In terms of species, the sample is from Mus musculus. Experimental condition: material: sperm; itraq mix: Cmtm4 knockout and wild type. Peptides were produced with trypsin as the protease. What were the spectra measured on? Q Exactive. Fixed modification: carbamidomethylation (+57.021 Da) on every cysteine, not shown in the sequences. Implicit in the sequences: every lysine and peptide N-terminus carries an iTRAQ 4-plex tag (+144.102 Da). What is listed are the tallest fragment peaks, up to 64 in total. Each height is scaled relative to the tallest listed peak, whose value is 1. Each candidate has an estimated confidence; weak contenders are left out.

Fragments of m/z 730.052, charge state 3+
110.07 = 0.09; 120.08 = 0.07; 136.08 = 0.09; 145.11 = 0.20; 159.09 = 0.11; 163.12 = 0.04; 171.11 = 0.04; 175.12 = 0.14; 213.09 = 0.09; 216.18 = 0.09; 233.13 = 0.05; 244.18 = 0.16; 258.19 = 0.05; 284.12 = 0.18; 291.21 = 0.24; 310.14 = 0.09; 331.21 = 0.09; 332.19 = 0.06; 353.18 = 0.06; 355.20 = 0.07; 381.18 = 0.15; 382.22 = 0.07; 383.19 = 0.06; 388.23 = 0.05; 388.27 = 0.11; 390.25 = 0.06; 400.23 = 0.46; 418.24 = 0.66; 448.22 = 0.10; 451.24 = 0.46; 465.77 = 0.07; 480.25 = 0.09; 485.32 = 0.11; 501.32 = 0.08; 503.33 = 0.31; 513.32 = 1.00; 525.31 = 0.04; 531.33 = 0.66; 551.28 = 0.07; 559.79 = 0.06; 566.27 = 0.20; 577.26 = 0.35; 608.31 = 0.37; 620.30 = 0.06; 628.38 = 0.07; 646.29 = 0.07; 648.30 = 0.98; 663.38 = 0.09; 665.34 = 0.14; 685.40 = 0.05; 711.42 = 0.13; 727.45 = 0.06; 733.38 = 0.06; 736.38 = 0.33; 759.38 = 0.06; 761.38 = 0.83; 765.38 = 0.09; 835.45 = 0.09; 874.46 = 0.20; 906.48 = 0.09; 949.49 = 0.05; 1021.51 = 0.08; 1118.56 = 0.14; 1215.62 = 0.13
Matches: {"SSEEALIVPPDAVAVDCK": "confident, 99%"}
Formula: C89[13C]6H158N22[15N]2O32S
Share of listed intensity explained: 52%
Bonds covered: 15 of 17
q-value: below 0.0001
Source protein: Integral membrane protein 2B (Itm2b, O89051)
Protein's organism: Mus musculus
Neutral mass: 2187.134 Da
Assigned peaks: b(5) (648.30), b(6) (761.38), y(2) (451.24), y(10)^2 (608.31), b(4) (577.26), y(5) (736.38), y(1) (291.21), b(7) (874.46), y(3) (566.27), tag ion (145.11), int PDA (284.12), int PPDA (381.18), y(9) (1118.56), y(4) (665.34), y(10) (1215.62), b(3) (448.22), int PPDAV (480.25), int PPD (310.14), int PD (213.09), y(6) (835.45), y(7) (906.48), y(8) (1021.51), int PPDAVA (551.28), a(6) (733.38), y(9)^2 (559.79), a(5) (620.30), int PDAV (383.19), int AV (171.11)